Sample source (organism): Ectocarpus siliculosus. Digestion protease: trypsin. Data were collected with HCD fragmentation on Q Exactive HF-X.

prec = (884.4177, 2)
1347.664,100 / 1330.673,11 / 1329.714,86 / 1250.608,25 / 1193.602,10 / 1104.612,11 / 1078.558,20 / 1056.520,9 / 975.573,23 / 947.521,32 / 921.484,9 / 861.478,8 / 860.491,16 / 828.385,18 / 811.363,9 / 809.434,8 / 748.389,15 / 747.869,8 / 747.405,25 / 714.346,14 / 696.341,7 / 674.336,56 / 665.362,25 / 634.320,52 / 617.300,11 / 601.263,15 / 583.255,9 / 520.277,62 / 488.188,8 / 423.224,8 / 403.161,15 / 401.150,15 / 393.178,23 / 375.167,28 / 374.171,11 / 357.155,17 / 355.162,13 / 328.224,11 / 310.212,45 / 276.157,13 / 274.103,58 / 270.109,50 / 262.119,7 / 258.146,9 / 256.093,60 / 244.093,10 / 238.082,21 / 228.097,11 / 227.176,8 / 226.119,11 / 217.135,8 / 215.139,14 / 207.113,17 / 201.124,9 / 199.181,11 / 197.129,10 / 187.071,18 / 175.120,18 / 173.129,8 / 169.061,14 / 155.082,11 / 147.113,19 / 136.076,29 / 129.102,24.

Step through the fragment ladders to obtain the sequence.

For the precursor at m/z 884.4177 in charge state 2+, the neutral mass is 1766.821 Da.

y series, C-terminal residue first, counted from water plus a proton (19.018):
y1 147.113: +128.095 = K
y2 276.157: +129.044 = E
y3 423.224: +147.067 = F
y4 520.277: +97.053 = P
y5 634.320: +114.043 = N
y6 747.405: +113.085 = L/I
y7 860.491: +113.086 = L/I
y8 947.521: +87.030 = S
y9 1078.558: +131.037 = M
y11 1250.608: +172.050 = tentatively D + G, order unknown
y12 1347.664: +97.056 = P
Gap from the last y ion to MH+: 420.16 = a gap, left open

b series, read from the N-terminus, beginning at a proton (1.007):
b 187.071: +186.064 = tentatively W, or A + D, or E + G, order unknown
b 274.103: +87.032 = S

The complement of y 1347.664 lies 147.07 from b 274.103: F

Sequence with mass gaps: [186.064]SFP[172.050]MSLLNPFEK. L = Leu or Ile.

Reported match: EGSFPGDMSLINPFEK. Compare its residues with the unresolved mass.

186.064 = EG (calculated 186.064)
172.050 = GD (calculated 172.048)
Whole peptide: calculated 1766.819 Da, measured 1766.821.

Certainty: firm
Labelled peaks:
1347.66 y12
520.28 y4
256.09 b3-H2O
274.10 b3
674.34 y12++
634.32 y5
270.11 int. PGD
947.52 y8
1250.61 y11
747.41 y6
129.10 y1-H2O
1078.56 y9
147.11 y1
187.07 b2
860.49 y7
403.16 b4-H2O
401.15 int. PGDM
601.26 int. PGDMSL
169.06 b2-H2O
276.16 y2
155.08 int. PG
374.17 int. PFE
199.18 int. LI-CO
617.30 y5-NH3
201.12 int. SL
258.15 y2-H2O
747.87 y13++
423.22 y3
173.13 int. SL-CO
227.18 int. LI